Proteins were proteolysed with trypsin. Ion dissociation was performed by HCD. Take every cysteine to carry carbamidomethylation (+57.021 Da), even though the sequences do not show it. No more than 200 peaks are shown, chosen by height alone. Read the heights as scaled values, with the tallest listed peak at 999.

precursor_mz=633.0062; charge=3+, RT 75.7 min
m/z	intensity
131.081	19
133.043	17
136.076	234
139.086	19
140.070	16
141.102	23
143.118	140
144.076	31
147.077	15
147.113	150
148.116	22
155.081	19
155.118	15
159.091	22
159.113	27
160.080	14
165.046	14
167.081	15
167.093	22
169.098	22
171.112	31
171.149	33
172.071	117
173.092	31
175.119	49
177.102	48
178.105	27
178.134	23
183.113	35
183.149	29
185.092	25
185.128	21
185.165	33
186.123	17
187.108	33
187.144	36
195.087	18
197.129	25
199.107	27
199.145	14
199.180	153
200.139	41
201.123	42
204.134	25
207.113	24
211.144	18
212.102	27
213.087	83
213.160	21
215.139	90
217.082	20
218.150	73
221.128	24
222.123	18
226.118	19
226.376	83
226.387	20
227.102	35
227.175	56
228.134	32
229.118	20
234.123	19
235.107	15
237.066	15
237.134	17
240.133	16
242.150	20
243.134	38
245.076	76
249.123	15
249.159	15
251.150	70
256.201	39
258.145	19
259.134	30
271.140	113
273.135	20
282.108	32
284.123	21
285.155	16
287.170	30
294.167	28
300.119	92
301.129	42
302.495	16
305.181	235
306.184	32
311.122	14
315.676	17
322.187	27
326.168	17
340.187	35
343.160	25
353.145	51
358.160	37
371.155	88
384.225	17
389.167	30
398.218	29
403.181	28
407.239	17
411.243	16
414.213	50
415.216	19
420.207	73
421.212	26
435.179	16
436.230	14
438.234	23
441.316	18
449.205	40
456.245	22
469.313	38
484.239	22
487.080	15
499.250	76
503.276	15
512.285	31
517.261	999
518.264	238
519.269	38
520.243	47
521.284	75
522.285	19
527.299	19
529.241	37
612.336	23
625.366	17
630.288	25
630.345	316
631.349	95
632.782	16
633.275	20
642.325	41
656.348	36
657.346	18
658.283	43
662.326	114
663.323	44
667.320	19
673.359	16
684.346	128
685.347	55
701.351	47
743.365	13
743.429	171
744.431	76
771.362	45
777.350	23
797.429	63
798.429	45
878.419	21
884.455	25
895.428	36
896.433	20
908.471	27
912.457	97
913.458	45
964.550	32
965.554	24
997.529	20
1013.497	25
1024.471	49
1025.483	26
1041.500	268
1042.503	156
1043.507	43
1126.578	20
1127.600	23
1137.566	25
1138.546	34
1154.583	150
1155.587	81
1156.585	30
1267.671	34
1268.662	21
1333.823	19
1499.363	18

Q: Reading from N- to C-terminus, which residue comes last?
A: That is lysine (K).

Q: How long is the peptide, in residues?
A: The peptide has 17 residues.

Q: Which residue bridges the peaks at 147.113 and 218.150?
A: The spacing of 71.037 matches alanine (A), whose residue mass is 71.037.

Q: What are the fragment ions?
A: 517.261 (y5), 630.345 (y6), 1041.500 (b9), 518.264 (y5 isotope), 305.181 (y3), 136.076 (immonium Y), 743.429 (y7), 1042.503 (b9 isotope), 199.180 (int. LL-CO), 147.113 (y1), 1154.583 (b10), 684.346 (b6), 172.071 (b2), 271.140 (b3), 912.457 (b8), 631.349 (y6 isotope), 300.119 (int. PDS), 215.139 (int. EL-CO), 371.155 (int. PDSA), 213.087 (int. PD), 1155.587 (b10 isotope), 499.250 (y5-H2O), 245.076 (int. DE), 744.431 (y7 isotope), 521.284 (b5), 420.207 (y4), 218.150 (y2), 251.150 (int. IH), 797.429 (b7), 227.175 (int. LL), 685.347 (b6 isotope), 414.213 (int. IHY), 1024.471 (b9-NH3), 798.429 (b7 isotope), 913.458 (b8 isotope), 1043.507 (b9 2nd isotope), 301.129 (int. HY), 201.123 (y2-NH3), 200.139 (y2-H2O), 519.269 (y5 2nd isotope), 243.134 (int. EL), 358.160 (int. IDE), 529.241 (int. HYID), 656.348 (a6), 895.428 (b8-NH3), 1267.671 (b11), 185.165 (int. VI-CO), 306.184 (y3 isotope), 282.108 (int. PDS-H2O), 144.076 (a2), 259.134 (y5++), 287.170 (y3-H2O), 1156.585 (b10 2nd isotope), 183.149 (int. IP-CO), 403.181 (y4-NH3), 421.212 (y4 isotope), 1025.483 (b9-NH3 isotope), 1137.566 (b10-NH3), 1013.497 (a9), 185.092 (int. PD-CO), 612.336 (y6-H2O), 148.116 (y1 isotope), 213.160 (int. VI), 217.082 (int. DE-CO), 229.118 (int. ID), 896.433 (b8-NH3 isotope), 273.135 (int. HY-CO), 527.299 (int. IHYI), 415.216 (int. IHY isotope), 667.320 (b6-NH3), 522.285 (b5 isotope), 657.346 (a6 isotope), 211.144 (int. IP), 315.676 (y6++), 384.225 (b4), 407.239 (int. GVIH), 503.276 (b5-H2O)

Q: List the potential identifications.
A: NGVIHYIDELLIPDSAK
Assignment confidence: 99%

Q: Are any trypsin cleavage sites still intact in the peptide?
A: No site was missed.

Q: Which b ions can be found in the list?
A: b2, b3, b4, b5, b6, b7, b8, b9, b10 and b11.

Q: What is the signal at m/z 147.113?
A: m/z 147.113 is assigned as y1, that is, the last residue (K), charge 1+.